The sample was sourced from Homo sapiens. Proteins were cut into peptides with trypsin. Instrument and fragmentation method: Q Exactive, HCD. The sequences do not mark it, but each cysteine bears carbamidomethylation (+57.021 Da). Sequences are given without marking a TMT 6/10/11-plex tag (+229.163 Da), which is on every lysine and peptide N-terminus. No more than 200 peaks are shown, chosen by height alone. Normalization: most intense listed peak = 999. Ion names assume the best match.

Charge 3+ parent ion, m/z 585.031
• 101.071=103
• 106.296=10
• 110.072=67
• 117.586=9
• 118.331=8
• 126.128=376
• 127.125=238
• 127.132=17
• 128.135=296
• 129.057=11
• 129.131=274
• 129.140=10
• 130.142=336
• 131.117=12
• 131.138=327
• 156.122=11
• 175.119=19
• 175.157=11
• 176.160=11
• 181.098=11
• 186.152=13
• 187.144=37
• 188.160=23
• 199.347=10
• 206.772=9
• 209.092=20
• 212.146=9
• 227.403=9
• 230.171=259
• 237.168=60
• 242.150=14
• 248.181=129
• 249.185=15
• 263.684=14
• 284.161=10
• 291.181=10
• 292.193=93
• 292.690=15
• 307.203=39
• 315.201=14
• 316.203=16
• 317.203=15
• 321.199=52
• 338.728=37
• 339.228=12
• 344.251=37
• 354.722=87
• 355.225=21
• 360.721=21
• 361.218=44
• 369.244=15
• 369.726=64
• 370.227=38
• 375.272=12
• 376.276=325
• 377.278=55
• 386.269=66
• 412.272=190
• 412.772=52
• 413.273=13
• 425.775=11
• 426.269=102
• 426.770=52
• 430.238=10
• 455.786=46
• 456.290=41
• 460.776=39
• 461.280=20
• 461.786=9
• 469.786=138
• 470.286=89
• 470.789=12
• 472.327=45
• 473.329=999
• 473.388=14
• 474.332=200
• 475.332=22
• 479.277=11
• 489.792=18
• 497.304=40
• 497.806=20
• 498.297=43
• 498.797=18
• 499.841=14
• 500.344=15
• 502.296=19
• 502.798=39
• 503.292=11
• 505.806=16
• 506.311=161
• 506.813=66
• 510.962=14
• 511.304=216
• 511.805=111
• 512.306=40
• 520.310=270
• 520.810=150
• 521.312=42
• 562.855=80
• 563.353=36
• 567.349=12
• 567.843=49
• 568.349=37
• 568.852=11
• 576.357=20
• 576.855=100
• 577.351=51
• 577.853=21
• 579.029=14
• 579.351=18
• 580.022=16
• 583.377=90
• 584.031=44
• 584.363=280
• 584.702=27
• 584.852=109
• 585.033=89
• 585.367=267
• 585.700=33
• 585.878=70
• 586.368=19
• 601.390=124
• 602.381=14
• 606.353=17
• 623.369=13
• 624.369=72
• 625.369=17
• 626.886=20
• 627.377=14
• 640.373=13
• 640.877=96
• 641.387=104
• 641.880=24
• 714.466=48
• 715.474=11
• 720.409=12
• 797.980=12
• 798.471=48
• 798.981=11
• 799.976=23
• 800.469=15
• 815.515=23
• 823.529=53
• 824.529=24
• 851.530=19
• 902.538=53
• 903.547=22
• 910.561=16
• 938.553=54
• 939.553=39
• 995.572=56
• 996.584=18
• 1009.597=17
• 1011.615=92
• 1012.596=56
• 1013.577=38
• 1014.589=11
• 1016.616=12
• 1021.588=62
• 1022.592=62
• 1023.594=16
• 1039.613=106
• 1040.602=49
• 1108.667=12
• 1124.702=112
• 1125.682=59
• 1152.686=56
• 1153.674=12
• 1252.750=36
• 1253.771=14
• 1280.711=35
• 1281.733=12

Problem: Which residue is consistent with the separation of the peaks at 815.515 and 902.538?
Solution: The spacing comes out at 87.023. That corresponds to serine (S), residue mass 87.032.

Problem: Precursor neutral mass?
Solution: Taking the proton mass 1.00728 off the m/z and then multiplying by 3 gives 1752.071 Da.

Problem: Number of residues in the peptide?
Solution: The peptide has 12 residues.

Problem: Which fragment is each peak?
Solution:
473.329,y2
126.128,reporter ion
130.142,reporter ion
131.138,reporter ion
376.276,y1
128.135,reporter ion
129.131,reporter ion
520.310,b8(2+)
230.171,cleaved tag
127.125,reporter ion
511.304,b8-18(2+)
474.332,y2+i
520.810,b8(2+)+i
469.786,b7(2+)
601.390,y3
1124.702,a9
511.805,b8-18(2+)+i
1039.613,b8
641.387,b4
101.071,Imm-Q
426.269,b6(2+)
576.855,b9(2+)
640.877,b10(2+)
1011.615,a8
583.377,y3-18
470.286,b7(2+)+i
585.033,prec(3+)
624.369,b4-17
386.269,b1
369.726,b5(2+)
1021.588,b8-18
1022.592,b8-18+i
237.168,y2(2+)
1152.686,b9
377.278,y1+i
938.553,b7
823.529,a6
902.538,y6
321.199,b4(2+)
426.770,b6(2+)+i
567.843,b9-18(2+)
714.466,y4
361.218,b5-17(2+)
521.312,b8(2+)+2i
512.306,int PISTI
939.553,b7+i
460.776,b7-18(2+)
370.227,b5(2+)+i
568.349,b9-18(2+)+i
1252.750,y10-18
824.529,a6+i
815.515,y5
903.547,y6+i
475.332,y2+2i
360.721,b5-18(2+)
461.280,b7-18(2+)+i
626.886,y10-18(2+)
851.530,b6
579.351,prec-17(3+)
625.369,b4-17+i
127.132,reporter ion
1023.594,b8-18+2i
910.561,a7
627.377,y10-17(2+)
579.029,prec-18(3+)
242.150,int IQ
470.789,b7(2+)+2i
715.474,y4+i
568.852,b9-18(2+)+2i
129.140,reporter ion

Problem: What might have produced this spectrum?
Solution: RPASPISTIQPK, probability 99%

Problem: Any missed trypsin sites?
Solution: Missed cleavages: none.

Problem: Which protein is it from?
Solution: Complement component C8 gamma chain (C8G, P07360), residues 28 to 39.

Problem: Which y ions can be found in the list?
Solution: y1, y2, y3, y4, y5 and y6.

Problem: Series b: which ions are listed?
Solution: b1, b4, b5, b6, b7, b8, b9 and b10.